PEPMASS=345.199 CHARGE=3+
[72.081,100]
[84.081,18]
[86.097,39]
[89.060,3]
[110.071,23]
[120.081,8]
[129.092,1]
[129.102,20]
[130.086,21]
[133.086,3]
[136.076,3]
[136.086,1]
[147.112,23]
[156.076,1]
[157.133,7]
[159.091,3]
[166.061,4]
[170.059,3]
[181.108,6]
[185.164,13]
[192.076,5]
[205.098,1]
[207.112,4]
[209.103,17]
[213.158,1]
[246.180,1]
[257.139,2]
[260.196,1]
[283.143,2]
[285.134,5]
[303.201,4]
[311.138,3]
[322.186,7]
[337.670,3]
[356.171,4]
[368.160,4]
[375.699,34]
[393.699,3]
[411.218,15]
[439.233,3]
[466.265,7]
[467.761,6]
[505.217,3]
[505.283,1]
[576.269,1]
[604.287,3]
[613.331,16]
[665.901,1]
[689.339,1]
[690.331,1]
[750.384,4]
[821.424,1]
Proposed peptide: VLAHFYGVK
Match probability: 0.99
Bond coverage: 8 of 8
Protein match: Steroid hormone receptor ERR1 (ESRRA, P11474)
Protein positions: 395-403
Taxon: Homo sapiens
Measured neutral mass: 1032.575 Da
Explained peaks: 147.112 y1; 246.180 y2; 303.201 y3; 466.265 y4; 613.331 y5; 750.384 y6; 375.699 y6^2; 821.424 y7; 411.218 y7^2; 467.761 y8^2; 213.158 b2; 129.102 y1-18; 130.086 y1-17; 185.164 a2; 181.108 internal AH-28; 209.103 internal AH; 257.139 internal HF-28; 283.143 internal FY-28; 285.134 internal HF; 311.138 internal FY; 322.186 internal LAH; 356.171 internal AHF; 368.160 internal FYG; 505.217 internal HFYG; 72.081 imm(V); 84.081 imm(K-17); 86.097 imm(L/I); 110.071 imm(H); 120.081 imm(F); 136.076 imm(Y)

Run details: Species: Homo sapiens. The sample: strain: K562; treatment: none (nuclear proteome); extract: nuclear extract, FASP digest; method: label-free, SAX fractionation; fraction: SAX pH 8. Enzyme: trypsin. Fragmented by HCD.